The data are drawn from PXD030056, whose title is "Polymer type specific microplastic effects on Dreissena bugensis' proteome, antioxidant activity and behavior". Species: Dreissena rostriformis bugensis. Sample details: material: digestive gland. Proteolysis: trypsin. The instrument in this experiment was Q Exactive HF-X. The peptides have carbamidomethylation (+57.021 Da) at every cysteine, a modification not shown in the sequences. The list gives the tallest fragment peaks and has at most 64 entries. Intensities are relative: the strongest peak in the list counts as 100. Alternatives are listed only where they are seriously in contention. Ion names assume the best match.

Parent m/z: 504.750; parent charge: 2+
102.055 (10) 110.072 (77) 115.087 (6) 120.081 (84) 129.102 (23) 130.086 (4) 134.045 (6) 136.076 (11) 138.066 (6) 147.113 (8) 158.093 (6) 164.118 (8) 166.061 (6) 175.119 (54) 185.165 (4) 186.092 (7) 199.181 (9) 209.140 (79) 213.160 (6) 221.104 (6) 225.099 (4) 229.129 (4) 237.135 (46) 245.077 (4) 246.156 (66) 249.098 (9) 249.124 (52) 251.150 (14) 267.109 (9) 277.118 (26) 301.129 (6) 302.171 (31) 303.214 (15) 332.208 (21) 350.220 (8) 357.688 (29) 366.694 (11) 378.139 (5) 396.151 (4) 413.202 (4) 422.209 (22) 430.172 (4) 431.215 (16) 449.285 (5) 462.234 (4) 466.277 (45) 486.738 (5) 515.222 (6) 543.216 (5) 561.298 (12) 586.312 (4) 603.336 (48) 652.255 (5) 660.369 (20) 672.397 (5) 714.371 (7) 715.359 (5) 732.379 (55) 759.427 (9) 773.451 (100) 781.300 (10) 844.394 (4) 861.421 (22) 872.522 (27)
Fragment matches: 175.119 is y_1, 303.214 is y_2, 466.277 is y_3, 603.336 is y_4, 302.171 is y_4++, 732.379 is y_5, 366.694 is y_5++, 861.421 is y_6, 431.215 is y_6++, 277.118 is b_2, 543.216 is b_4, 158.093 is y_1-NH3, 586.312 is y_4-NH3, 714.371 is y_5-H2O, 715.359 is y_5-NH3, 357.688 is y_5-H2O++, 844.394 is y_6-NH3, 422.209 is y_6-H2O++, 249.124 is a_2, 515.222 is a_4, 249.098 is int(EH-H2O), 267.109 is int(EH), 301.129 is int(HY), 378.139 is int(EEH-H2O), 396.151 is int(EEH), 430.172 is int(EHY), 102.055 is immonium E, 110.072 is immonium H, 120.081 is immonium F, 136.076 is immonium Y
Proposed sequence: FEEHYKR, probability 99%
Mods: none; Theoretical neutral mass: 1007.4825 Da; Intensity explained: 55%; Bonds covered: 6 of 6; Observed mass: 1007.485 Da; Cleavage: one end was not made by the enzyme